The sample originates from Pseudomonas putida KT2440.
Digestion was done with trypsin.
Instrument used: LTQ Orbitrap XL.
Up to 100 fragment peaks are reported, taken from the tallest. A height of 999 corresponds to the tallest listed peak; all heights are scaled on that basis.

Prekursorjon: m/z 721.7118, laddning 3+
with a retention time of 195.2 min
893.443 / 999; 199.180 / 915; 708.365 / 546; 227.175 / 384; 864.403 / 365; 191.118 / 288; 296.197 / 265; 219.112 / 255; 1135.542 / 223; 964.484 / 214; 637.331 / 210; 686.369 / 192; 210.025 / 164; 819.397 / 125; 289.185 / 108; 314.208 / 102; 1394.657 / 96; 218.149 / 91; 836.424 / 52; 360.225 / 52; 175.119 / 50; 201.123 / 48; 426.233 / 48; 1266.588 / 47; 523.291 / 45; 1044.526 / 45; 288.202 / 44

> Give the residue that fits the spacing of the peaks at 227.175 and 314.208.
Observed 87.033, residue mass 87.032, matched to serine (S).

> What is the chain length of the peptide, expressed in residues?
The peptide has 23 residues.

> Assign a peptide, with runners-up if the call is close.
IISIGSVVGAMGNAGQANYAAAK (confidence 99%)

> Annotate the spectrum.
a2 (199.180), y2-NH3 (201.123), y2 (218.149), b2 (227.175), y3 (289.185), b3-H2O (296.197), b3 (314.208), y4 (360.225), y5 (523.291), y6 (637.331), y7 (708.365), y8-NH3 (819.397), y8 (836.424), y9 (893.443), y10 (964.484), y12 (1135.542), y13 (1266.588), y15 (1394.657)

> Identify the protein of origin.
3-oxoacyl-[acyl-carrier-protein] reductase (fabG, Q88LL6), residues 136 to 158.

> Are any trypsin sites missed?
None were missed.

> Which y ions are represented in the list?
y2, y3, y4, y5, y6, y7, y8, y9, y10, y12, y13 and y15.